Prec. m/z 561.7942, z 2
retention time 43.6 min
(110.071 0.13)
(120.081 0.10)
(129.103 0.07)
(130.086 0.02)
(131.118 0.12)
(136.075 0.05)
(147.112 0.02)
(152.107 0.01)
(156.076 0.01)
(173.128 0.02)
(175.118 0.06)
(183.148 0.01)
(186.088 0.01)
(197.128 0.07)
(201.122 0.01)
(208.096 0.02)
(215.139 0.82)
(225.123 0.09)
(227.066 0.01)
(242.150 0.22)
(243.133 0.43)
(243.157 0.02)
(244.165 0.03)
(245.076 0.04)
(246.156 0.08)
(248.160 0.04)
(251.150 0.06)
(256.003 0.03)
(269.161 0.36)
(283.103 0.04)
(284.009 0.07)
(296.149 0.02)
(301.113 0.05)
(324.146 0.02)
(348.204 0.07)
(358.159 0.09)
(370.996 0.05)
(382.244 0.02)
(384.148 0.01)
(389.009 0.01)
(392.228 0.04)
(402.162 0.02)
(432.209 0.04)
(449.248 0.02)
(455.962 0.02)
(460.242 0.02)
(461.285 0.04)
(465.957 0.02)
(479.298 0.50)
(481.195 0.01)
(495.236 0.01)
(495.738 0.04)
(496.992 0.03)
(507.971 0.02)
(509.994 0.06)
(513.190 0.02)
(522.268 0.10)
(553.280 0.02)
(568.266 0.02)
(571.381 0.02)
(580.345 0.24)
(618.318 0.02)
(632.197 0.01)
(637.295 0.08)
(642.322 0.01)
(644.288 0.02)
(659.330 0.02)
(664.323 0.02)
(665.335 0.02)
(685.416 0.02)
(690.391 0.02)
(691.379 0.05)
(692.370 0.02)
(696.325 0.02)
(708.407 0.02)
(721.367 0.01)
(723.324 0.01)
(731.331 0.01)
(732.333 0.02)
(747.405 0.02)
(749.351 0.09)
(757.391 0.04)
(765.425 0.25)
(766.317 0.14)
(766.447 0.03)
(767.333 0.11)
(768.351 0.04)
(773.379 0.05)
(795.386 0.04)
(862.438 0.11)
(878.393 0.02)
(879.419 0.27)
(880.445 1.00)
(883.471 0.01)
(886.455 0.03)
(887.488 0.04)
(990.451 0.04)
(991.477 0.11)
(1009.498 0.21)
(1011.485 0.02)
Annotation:
| m/z | ion |
|---|---|
| 269.16 | y2+ +HL |
| 382.24 | y3+ +L |
| 479.30 | y4+ +P |
| 580.35 | y5+ +T |
| 708.41 | y6+ +Q |
| 765.43 | y7+ +G |
| 880.45 | y8+ +D |
| 1009.50 | y9+ +E |
| 243.13 | b2+ +LE |
| 358.16 | b3+ +D |
| 644.29 | b6+ +GQT |
| 991.48 | b9+ +PLH |
| 251.15 | y2-H2O+ |
| 461.29 | y4-H2O+ |
| 690.39 | y6-H2O+ |
| 691.38 | y6-NH3+ |
| 862.44 | y8-H2O+ |
| 225.12 | b2-H2O+ |
| 723.32 | b7-H2O+ |
| 215.14 | a2+ |
| 553.28 | precursor-NH3++ |
| 186.09 | internal GQ |
| 227.07 | internal ED-H2O |
| 245.08 | internal ED |
| 301.11 | internal DGQ |
| 348.20 | internal PLH |
| 402.16 | internal DGQT |
| 449.25 | internal TPLH |
| 110.07 | imm(H) |
Peptide call: LEDGQTPLHL
Posterior probability: 99%
Mods: none
Elemental formula: C49H79N13O17
Precursor error: +1.9 ppm
Matched intensity: 62%
Bond coverage: 9 of 9
From protein: Ankyrin repeat and SOCS box protein 7 (ASB7, Q9H672)
Organism: Homo sapiens
Observed mass: 1121.574 Da
Residues whose order the peaks leave open: none

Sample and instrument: The sample was prepared from Homo sapiens. The fragments were produced by HCD.